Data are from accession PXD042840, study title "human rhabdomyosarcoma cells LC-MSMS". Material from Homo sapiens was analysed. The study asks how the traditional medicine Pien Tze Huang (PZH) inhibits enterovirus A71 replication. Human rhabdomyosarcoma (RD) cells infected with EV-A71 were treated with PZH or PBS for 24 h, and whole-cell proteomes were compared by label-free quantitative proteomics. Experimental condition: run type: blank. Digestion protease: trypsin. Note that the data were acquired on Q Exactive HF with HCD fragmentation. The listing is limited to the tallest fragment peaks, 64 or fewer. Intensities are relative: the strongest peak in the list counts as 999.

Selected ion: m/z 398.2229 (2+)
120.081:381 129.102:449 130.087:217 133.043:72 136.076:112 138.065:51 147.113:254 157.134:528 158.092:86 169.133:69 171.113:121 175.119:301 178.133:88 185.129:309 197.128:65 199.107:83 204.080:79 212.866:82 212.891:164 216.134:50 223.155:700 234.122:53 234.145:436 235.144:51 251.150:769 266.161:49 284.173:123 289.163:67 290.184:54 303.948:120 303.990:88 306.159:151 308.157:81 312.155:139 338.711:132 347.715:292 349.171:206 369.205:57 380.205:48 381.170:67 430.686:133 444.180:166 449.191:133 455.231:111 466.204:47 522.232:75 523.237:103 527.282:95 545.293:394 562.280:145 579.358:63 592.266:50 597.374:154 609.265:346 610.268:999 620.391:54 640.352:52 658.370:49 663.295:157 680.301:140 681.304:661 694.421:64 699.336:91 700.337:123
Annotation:
129.102	y1-H2O
130.087	y1-NH3
147.113	y1
216.134	y2-H2O
223.155	a2
234.145	y2
251.150	b2
312.155	int. PVN[+0.9840]
349.171	y3
527.282	y5-H2O
545.293	y5
Assignment: HLPVN[+0.9840]SK
Conf.: secure, 99%
Error: +3.3 ppm | Cleavages seen: 4 of 6 | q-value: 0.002 | From protein: CCAAT/enhancer-binding protein zeta (CEBPZ, Q03701) | Protein positions: 791-797 | Precursor neutral mass: 794.431 Da